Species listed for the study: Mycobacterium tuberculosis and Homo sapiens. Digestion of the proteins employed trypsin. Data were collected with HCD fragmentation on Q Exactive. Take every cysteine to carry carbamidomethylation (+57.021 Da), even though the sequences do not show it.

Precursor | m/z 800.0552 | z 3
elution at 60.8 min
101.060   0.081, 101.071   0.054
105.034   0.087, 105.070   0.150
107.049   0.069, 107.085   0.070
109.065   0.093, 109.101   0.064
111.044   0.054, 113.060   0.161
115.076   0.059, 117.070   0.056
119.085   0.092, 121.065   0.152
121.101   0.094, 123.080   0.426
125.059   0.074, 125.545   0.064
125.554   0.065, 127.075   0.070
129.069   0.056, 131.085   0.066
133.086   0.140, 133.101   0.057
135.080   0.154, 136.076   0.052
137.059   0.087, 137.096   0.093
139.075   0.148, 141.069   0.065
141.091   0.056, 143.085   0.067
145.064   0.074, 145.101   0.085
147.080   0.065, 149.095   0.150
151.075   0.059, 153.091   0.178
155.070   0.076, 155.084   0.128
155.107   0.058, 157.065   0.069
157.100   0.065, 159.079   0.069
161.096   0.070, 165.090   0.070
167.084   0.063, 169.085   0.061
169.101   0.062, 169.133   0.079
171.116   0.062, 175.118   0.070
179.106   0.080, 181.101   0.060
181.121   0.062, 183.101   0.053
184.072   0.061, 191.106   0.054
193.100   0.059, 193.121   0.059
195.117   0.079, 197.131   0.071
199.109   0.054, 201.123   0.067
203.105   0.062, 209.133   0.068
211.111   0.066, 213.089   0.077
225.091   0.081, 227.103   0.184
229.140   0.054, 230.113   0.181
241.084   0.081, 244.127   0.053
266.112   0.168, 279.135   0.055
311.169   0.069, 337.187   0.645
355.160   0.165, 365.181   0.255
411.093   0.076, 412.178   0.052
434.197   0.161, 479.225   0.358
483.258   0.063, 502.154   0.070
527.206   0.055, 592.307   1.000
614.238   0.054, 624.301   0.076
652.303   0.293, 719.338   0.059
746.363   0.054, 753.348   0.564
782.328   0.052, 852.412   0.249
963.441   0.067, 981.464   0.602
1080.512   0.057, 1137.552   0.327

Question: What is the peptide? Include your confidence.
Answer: [Gln->pyro-Glu]-QGPVNLLSDPEQGVEVTGQYER (prob. 99%)

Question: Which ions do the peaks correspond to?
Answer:
101.071 imm. Q
136.076 imm. Y
175.118 y1
266.112 b3
311.169 internal-PVN
337.187 a4
355.160 internal-PEQ
365.181 b4
412.178 internal-PEQG
479.225 b5
592.307 b6
624.301 y11-H2O++
652.303 y5
746.363 y13++
753.348 y6
852.412 y7
963.441 y8-H2O
981.464 y8
1080.512 y9
1137.552 y10

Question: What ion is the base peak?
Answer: You are looking at b6 at m/z 592.307, which corresponds to the first 6 residues (QGPVNL), charge 1+.

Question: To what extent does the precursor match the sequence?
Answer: Calculated m/z: 800.0556; error: -0.4 ppm.

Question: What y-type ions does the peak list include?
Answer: y1, y5, y6, y7, y8, y9, y10 and y13.